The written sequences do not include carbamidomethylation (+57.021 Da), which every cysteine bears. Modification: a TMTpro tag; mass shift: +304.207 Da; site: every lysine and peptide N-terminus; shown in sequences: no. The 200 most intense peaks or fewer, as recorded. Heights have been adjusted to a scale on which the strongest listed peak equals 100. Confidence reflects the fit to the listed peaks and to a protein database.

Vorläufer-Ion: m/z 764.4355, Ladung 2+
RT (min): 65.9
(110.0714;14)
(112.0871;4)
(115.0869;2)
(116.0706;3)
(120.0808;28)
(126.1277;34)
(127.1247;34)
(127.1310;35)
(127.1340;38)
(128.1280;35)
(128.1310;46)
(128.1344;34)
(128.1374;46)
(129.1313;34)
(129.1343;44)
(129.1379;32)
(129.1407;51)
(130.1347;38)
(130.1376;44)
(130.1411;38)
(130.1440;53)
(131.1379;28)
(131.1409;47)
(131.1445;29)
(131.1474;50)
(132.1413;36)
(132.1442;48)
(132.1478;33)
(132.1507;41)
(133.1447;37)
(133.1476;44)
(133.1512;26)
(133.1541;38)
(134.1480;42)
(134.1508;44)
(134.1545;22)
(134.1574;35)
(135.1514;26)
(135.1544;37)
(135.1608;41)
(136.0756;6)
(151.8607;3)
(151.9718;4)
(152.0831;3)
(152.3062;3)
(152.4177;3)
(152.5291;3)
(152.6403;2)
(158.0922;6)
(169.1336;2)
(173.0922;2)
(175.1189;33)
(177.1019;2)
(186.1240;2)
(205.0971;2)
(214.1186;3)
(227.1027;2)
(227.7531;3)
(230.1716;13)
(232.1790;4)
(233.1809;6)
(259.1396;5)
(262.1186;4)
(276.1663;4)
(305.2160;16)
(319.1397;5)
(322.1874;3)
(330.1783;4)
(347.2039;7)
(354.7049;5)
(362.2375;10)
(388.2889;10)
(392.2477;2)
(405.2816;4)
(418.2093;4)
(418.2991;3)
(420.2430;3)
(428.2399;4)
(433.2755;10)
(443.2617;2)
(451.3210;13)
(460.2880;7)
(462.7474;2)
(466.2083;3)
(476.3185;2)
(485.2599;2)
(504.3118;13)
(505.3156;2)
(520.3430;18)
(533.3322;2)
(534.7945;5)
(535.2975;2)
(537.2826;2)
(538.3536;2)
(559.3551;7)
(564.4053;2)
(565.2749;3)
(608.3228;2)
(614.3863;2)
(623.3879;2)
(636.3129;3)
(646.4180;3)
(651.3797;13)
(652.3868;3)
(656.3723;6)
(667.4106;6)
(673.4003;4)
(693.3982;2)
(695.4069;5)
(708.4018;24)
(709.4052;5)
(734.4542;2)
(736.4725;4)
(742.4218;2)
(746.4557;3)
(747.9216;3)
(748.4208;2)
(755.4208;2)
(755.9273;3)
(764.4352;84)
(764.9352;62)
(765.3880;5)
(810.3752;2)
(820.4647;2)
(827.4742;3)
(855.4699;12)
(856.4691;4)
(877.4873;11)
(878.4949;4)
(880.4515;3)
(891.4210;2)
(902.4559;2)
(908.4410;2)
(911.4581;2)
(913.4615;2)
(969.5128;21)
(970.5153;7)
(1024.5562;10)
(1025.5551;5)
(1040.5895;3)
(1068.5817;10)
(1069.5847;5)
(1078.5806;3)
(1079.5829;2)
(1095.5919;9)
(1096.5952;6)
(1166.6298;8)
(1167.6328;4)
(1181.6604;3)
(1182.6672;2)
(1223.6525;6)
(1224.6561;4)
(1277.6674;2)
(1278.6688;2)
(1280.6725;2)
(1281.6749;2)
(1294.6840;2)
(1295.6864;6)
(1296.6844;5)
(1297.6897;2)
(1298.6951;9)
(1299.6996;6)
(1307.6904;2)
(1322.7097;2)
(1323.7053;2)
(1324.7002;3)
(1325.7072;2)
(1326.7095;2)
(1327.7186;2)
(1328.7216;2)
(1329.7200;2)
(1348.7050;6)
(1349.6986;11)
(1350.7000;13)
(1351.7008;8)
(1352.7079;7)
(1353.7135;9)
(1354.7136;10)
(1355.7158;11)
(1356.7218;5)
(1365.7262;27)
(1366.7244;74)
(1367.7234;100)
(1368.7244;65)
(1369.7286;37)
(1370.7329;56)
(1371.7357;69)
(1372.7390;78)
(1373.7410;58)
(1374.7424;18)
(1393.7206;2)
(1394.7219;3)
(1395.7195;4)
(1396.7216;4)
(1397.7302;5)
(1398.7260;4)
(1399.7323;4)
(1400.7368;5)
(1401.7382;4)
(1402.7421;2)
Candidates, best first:
1) GAAFGFNVIATR: 99%
Chemical formula: C64[13C]7H111N17[15N]2O18 | Calculated mass: 1526.8530 Da | Intensity explained: 65% | Cleavages seen: 11 of 11 | Protein match: Proteasome adapter and scaffold protein ECM29 (ECPAS, Q5VYK3) | Neutral mass: 1526.856 Da
Labelled peaks: parent(2+) (764.4352) | parent(2+) M+1 (764.9352) | tag reporter (130.1440) | tag reporter (129.1407) | tag reporter (131.1474) | tag reporter (132.1442) | tag reporter (131.1409) | tag reporter (128.1374) | tag reporter (128.1310) | tag reporter (130.1376) | tag reporter (129.1343) | tag reporter (134.1508) | tag reporter (133.1476) | tag reporter (134.1480) | tag reporter (135.1608) | tag reporter (132.1507) | tag reporter (133.1541) | tag reporter (127.1340) | tag reporter (130.1347) | tag reporter (130.1411) | tag reporter (133.1447) | tag reporter (135.1544) | tag reporter (132.1413) | tag reporter (134.1574) | tag reporter (127.1310) | tag reporter (128.1280) | tag reporter (128.1344) | tag reporter (127.1247) | tag reporter (126.1277) | tag reporter (129.1313) | tag reporter (132.1478) | y1 (175.1189) | tag reporter (129.1379) | tag reporter (131.1445) | tag reporter (131.1379) | F immonium (120.0808) | tag reporter (135.1514) | tag reporter (133.1512) | b5 (708.4018) | tag reporter (134.1545) | b7 (969.5128) | whole tag (305.2160) | b3 (504.3118) | b4 (651.3797) | b6 (855.4699) | y8 (877.4873) | y9 (1024.5562) | b8 (1068.5817) | b2 (433.2755) | b1 (362.2375) | y10 (1095.5919) | y11 (1166.6298) | b7 M+1 (970.5153) | y3 (347.2039) | y5 (559.3551) | y4 (460.2880) | y1-NH3 (158.0922) | y10 M+1 (1096.5952) | y6-NH3 (656.3723) | y2-NH3 (259.1396) | b5 M+1 (709.4052) | y9 M+1 (1025.5551) | b8 M+1 (1069.5847) | internal GFN (319.1397) | R-NH3 immonium (112.0871) | y6 (673.4003) | y2 (276.1663) | y8 M+1 (878.4949) | a2 (405.2816) | b6 M+1 (856.4691) | y3-NH3 (330.1783) | y11 M+1 (1167.6328) | internal GFNV (418.2093) | b9 (1181.6604) | a6 (827.4742) | b4 M+1 (652.3868) | internal FGFN (466.2083) | y10-NH3 (1078.5806) | parent-NH3(2+) (755.9273) | a8 (1040.5895) | a3 (476.3185) | y7 (820.4647) | a4 (623.3879) | y10-NH3 M+1 (1079.5829) | parent-H2O(2+) (755.4208) | b9 M+1 (1182.6672) | y4-NH3 (443.2617) | b3 M+1 (505.3156)

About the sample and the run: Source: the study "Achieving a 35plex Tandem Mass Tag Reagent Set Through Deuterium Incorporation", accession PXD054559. The analysed material came from Homo sapiens. Conditions of this sample: material: cells. Digest: trypsin. For these spectra the fragmentation method was HCD.